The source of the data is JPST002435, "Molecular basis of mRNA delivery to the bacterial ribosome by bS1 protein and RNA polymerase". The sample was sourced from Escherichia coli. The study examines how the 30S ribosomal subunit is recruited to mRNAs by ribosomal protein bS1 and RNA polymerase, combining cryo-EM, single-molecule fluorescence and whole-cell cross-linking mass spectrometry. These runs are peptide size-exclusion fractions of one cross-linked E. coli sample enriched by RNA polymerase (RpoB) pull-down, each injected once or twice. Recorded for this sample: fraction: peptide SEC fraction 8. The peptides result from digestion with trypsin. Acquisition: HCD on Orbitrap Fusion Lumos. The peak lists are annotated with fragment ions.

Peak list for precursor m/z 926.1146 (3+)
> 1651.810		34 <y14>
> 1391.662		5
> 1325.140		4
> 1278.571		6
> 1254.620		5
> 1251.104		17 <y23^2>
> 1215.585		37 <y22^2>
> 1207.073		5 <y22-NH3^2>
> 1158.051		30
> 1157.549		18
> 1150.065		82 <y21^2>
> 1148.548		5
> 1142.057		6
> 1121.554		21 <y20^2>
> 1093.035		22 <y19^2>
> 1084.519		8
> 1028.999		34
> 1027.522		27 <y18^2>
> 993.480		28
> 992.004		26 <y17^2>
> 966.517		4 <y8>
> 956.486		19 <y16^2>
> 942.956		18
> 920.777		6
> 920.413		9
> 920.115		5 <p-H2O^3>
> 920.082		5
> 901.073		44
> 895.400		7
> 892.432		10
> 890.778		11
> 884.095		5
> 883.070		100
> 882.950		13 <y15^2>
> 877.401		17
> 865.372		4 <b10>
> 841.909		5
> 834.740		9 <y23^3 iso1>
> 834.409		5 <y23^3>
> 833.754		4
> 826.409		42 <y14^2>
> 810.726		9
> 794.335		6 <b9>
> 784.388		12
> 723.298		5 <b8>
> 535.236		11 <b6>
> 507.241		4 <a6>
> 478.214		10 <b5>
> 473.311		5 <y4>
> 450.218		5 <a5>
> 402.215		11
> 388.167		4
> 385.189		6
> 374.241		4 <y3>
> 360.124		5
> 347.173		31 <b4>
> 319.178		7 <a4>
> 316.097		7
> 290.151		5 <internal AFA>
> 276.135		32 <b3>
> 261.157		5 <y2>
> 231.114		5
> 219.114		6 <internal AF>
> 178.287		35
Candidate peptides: {"GAFAMGGMAAFIPSKDEEHNNQVLNK": "99%"}
Calculated mass: 2775.3109 Da
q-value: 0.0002
Source protein: Malate synthase A (aceB, P08997)
Measured neutral mass: 2775.322 Da